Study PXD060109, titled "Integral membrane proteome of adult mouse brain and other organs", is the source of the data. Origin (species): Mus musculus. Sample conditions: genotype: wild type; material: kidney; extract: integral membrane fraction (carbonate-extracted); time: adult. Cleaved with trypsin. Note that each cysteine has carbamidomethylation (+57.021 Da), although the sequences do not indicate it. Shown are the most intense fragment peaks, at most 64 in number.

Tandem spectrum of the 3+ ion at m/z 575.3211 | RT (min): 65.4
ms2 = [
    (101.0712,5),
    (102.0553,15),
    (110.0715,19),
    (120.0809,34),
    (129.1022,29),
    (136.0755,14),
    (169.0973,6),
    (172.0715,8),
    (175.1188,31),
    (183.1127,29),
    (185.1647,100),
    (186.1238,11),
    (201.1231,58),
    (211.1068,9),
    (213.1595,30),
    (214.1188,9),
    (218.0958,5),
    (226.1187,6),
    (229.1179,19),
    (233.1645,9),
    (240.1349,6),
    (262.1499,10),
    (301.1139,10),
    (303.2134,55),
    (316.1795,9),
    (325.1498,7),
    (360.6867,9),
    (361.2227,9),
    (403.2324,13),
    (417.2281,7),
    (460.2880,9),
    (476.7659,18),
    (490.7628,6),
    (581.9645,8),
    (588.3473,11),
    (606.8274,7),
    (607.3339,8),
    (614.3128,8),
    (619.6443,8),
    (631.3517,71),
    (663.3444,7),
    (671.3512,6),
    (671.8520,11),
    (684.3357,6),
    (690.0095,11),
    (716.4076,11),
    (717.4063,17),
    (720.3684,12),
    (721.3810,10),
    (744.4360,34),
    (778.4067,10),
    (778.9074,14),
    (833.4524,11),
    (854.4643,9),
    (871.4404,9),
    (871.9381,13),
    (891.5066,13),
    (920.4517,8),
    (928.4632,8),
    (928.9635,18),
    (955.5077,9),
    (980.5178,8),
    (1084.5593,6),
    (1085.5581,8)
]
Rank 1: KDPKHGLGFQIIGGEK [0.60]
Neutral mass: 1722.941 Da
Labelled peaks: 120.0809 -> imm F | 129.1022 -> y1-18 | 110.0715 -> imm H | 833.4524 -> b8 | 980.5178 -> b9 | 663.3444 -> b6 | 417.2281 -> b8^2+ | 490.7628 -> b9^2+ | 226.1187 -> b2-18